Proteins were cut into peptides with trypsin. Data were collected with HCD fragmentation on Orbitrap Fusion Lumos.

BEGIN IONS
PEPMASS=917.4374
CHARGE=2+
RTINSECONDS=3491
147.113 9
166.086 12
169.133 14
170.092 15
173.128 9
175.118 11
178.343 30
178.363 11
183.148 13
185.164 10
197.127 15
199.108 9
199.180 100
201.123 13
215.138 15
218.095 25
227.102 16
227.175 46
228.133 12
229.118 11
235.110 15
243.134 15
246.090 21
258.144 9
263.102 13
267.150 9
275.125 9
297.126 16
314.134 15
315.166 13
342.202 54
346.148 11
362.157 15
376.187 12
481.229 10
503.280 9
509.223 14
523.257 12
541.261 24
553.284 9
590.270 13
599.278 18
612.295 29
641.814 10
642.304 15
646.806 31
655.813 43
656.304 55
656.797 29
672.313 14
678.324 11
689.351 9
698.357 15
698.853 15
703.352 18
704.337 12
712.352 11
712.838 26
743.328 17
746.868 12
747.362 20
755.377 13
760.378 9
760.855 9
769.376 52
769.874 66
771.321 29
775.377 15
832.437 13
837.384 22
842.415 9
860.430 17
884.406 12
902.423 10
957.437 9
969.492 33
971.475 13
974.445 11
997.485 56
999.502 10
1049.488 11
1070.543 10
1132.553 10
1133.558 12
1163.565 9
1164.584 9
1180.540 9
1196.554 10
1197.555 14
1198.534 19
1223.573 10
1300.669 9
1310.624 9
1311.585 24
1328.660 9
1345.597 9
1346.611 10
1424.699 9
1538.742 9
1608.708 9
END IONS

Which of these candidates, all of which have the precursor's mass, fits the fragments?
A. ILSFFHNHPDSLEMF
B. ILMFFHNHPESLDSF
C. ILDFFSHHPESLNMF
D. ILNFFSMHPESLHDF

ILDFFSHHPESLNMF, choice C.

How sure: firm
Labelled peaks: {"199.180": "a(2)", "769.874": "b(13)²⁺+i", "997.485": "b(8)", "342.202": "b(3)", "769.376": "b(13)²⁺", "227.175": "b(2)", "655.813": "b(11)²⁺", "969.492": "a(8)", "646.806": "b(11)-H2O²⁺", "612.295": "b(10)²⁺", "541.261": "int. PESLN", "837.384": "y(7)", "1198.534": "y(10)", "703.352": "b(12)-H2O²⁺", "860.430": "b(7)", "297.126": "y(2)", "314.134": "int. PES", "362.157": "int. SHH", "509.223": "int. FSHH", "832.437": "a(7)", "315.166": "int. SLN", "523.257": "int. LDFF", "166.086": "y(1)", "376.187": "int. LDF", "712.352": "b(12)²⁺", "974.445": "y(8)", "1223.573": "b(10)", "1346.611": "y(11)+i", "842.415": "b(7)-H2O", "760.378": "b(13)-H2O²⁺", "1345.597": "y(11)", "1310.624": "b(11)", "760.855": "b(13)-NH3²⁺"}